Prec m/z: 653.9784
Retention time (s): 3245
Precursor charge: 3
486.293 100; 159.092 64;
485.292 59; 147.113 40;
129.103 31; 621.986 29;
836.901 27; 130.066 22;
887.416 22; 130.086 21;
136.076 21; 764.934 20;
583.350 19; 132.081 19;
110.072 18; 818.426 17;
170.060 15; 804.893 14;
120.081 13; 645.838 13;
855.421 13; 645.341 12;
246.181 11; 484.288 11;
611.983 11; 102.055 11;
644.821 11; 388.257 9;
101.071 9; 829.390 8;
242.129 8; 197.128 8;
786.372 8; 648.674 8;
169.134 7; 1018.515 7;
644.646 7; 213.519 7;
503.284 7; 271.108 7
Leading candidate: WTTYRSM(ox)AEDTVDAAVK, high, 99%
Modified residues: oxidation on M7
Molecular formula: C84H130N22O30S
Calculated monoisotopic mass: 1958.9044 Da
Intensity explained: 42%
Bond coverage: 9 of 16
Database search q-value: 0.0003
Source protein: Glycerol-3-phosphate dehydrogenase, mitochondrial (Gpd2, Q64521)
Protein positions: 437-453
Species: Mus musculus
Measured neutral mass: 1958.913 Da
Residues the ladder does not order: Y4-M7, A8-E9, D10-V12
Annotated peaks: 102.055 imm(E), 129.103 y1-H2O, 130.086 y1-NH3, 136.076 imm(Y), 147.113 y1, 159.092 imm(W), 246.181 y2, 388.257 y4, 503.284 y5, 786.372 y14^2, 804.893 y15-CH4SO^2, 818.426 y8, 836.901 y15^2, 855.421 y16-CH4SO^2, 887.416 y16^2, 1018.515 y10

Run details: Taxon: Mus musculus. Recorded for this sample: strain: C57BL/10J; extract: SDS lysate, MED FASP LysC and trypsin digest. Proteolytic enzyme: trypsin. These are HCD spectra acquired on Q Exactive HF.